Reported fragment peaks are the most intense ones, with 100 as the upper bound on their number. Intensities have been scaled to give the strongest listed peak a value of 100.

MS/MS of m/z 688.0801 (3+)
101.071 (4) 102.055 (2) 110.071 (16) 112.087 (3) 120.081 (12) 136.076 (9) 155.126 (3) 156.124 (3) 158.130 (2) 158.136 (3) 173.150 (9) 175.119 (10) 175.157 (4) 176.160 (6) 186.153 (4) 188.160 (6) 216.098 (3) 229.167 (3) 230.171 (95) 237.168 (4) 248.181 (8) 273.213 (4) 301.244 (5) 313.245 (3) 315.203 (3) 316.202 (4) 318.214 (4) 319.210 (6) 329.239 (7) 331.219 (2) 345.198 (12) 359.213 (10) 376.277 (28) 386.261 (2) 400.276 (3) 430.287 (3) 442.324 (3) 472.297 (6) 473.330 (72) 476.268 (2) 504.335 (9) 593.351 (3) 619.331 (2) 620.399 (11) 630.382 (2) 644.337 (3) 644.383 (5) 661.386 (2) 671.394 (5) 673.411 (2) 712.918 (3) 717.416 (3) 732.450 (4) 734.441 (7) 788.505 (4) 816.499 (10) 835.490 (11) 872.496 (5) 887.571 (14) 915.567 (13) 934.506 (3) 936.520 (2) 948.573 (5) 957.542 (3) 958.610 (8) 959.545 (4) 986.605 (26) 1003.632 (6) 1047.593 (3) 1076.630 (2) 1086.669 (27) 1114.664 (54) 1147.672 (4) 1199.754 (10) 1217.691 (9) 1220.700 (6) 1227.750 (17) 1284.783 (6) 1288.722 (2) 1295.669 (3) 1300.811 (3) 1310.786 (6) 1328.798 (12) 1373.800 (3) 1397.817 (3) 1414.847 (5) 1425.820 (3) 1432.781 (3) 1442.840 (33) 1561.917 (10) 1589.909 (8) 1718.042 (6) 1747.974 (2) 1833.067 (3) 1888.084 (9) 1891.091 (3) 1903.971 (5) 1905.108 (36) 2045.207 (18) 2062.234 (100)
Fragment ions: 2062.234 -> precursor, 230.171 -> cleaved tag, 473.330 -> y2, 1114.664 -> b7, 1442.840 -> b10, 376.277 -> y1, 1086.669 -> a7, 986.605 -> b6, 1227.750 -> b8, 887.571 -> a5, 915.567 -> b5, 345.198 -> b1, 120.081 -> imm F, 1328.798 -> b9, 835.490 -> y5, 620.399 -> y3, 1199.754 -> a8, 816.499 -> b4, 1561.917 -> a11, 359.213 -> y4-NH3(2+), 1589.909 -> b11, 958.610 -> a6, 734.441 -> y4, 1718.042 -> y12, 1310.786 -> b9-H2O, 948.573 -> y6, 1414.847 -> a10, 788.505 -> a4, 1147.672 -> y8, 101.071 -> imm Q, 237.168 -> y2(2+), 1425.820 -> b10-NH3, 712.918 -> b10-H2O(2+), 717.416 -> y4-NH3, 1076.630 -> y7
Top candidate: (+229.16)-DGGK(+229.16)VAQLTNFPK(+229.16) - very strong, 99%
Calculated mass: 2061.2191 Da | Cleavages seen: 10 of 12 | Residues whose order the peaks leave open: G2-K4

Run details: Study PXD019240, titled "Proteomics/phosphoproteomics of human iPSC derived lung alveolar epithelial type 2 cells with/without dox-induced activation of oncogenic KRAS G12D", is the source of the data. Species of origin: Homo sapiens. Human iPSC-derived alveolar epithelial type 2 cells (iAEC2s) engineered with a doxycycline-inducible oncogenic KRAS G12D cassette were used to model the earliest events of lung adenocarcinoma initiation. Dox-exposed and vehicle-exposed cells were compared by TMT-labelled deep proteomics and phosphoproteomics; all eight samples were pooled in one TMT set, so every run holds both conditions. The digesting enzyme was trypsin. Tandem mass spectra were obtained on Q Exactive HF-X. Fragments with a clear isotope pattern were recalculated as singly charged ions.